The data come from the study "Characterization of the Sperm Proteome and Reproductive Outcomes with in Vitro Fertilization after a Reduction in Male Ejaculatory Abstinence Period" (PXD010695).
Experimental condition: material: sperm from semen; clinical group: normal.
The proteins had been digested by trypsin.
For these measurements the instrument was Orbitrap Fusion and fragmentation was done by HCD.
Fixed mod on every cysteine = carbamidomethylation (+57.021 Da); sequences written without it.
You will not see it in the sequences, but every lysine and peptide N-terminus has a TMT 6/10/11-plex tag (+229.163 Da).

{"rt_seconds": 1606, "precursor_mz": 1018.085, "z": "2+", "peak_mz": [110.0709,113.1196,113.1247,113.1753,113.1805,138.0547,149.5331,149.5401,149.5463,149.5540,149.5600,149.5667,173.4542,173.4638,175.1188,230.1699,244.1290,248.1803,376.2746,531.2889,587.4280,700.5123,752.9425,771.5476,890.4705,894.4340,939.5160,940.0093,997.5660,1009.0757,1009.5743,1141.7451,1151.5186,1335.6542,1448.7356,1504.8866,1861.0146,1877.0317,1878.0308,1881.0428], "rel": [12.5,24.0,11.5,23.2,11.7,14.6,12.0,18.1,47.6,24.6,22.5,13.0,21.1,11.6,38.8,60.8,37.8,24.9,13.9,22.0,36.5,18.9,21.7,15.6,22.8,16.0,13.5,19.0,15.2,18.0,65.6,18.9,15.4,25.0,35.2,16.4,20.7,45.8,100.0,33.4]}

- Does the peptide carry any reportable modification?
  No modifications to list.

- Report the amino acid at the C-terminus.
  R = arginine.

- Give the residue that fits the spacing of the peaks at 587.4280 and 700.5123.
  The difference is 113.0843, which corresponds to leucine or isoleucine (L/I), residue mass 113.0841.

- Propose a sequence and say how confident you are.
  KLALQEFSELNER
Chance of being right: 99%

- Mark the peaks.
  1009.5743	p-NH3^2
230.1699	whole tag
175.1188	y1
587.4280	b1
1448.7356	y12
1335.6542	y11
531.2889	y4
752.9425	b9^2
700.5123	b2
1141.7451	b6
1009.0757	p-H2O^2
1504.8866	b9
894.4340	y7
771.5476	b3